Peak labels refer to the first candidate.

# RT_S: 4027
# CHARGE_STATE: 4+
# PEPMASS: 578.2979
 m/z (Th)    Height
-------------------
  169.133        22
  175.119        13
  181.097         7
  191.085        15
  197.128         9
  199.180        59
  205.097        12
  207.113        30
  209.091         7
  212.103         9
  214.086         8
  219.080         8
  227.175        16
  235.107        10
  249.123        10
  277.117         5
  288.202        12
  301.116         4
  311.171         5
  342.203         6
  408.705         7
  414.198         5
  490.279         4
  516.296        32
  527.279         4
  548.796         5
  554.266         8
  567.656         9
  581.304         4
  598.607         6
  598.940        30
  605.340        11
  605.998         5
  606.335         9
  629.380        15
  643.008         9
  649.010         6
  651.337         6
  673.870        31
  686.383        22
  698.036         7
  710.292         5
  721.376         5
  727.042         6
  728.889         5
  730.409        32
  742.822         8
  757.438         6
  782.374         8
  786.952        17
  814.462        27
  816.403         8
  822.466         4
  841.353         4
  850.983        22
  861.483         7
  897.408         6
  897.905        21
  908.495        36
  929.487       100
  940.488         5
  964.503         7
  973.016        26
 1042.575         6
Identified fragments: y1 +R (175.119); y2 +L (288.202); y9 (940.488); y10^2 +R (548.796); y11^2 +L (605.340); y12^2 +H (673.870); y13^2 +I (730.409); y14^2 +I (786.952); y15^2 +A (822.466); y16^2 +G (850.983); y16^3 (567.656); y17^2 +D (908.495); y17^3 (605.998); y18^2 +E (973.016); y18^3 (649.010); y19^3 +F (698.036); y20^3 +S (727.042); b2 +MS (219.080); y18-17^2 (964.503); a2 (191.085); y17^3 iso1 (606.335)
Top candidate: MSFEDGAIIHLRPSGNAPELR (99%)
Modifications: none
Theoretical neutral mass: 2309.1586 Da
Error: +1.7 ppm
Cleavages seen: 14 of 20
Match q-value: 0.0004
Protein match: Phosphoglucomutase/phosphomannomutase alpha/beta/alpha domain I (Pden_4824, A1BBJ1)
Organism: Paracoccus denitrificans
Order not shown by the fragments: P13-E19

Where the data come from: Sampled organism(s): Paracoccus denitrificans SD1. Sample conditions: material: cells. Digestion of the proteins employed trypsin. Fragmentation was carried out by HCD, with Orbitrap Exploris 480 as the instrument.